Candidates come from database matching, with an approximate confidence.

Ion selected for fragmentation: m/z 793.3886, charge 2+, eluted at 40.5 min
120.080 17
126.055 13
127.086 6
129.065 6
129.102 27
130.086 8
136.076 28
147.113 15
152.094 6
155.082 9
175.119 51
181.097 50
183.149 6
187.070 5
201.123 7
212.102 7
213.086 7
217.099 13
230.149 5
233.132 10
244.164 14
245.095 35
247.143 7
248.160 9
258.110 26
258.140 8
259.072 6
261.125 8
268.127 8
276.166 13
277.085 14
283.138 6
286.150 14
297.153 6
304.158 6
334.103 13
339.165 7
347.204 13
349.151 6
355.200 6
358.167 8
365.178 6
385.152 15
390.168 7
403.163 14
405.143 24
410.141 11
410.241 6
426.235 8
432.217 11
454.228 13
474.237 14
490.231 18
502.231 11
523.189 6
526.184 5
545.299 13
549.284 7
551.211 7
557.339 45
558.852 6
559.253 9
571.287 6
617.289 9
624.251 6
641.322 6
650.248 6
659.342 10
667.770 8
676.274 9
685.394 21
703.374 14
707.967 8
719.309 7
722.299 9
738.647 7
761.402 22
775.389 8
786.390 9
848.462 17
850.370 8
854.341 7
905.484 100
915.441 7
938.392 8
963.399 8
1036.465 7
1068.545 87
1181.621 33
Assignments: 129.065 is b2 | 136.076 is Imm-Y | 175.119 is y1 | 258.110 is b3 | 276.166 is y2 | 334.103 is internal GEM(ox) | 347.204 is y3 | 349.151 is internal GYQ | 390.168 is internal EM(ox)L | 405.143 is b4 | 410.241 is internal QPLA | 454.228 is b5-CH4SO | 557.339 is y5 | 617.289 is b6-CH4SO | 685.394 is y6 | 848.462 is y7 | 905.484 is y8 | 1068.545 is y9 | 1181.621 is y10
Top candidate: AGEM(ox)LYGYQPLATR
Posterior probability: 99%
Mods: oxidation on M4; Molecular formula: C70H108N18O22S; Precursor error: +1.3 ppm; Matched intensity: 42%; Bond coverage: 11 of 13; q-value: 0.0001; Observed mass: 1584.763 Da; Order not shown by the fragments: A1-G2, P10-L11

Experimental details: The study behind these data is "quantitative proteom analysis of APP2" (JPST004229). organism=Arabidopsis thaliana. Cleaved with trypsin. These are HCD spectra acquired on Orbitrap Exploris 480.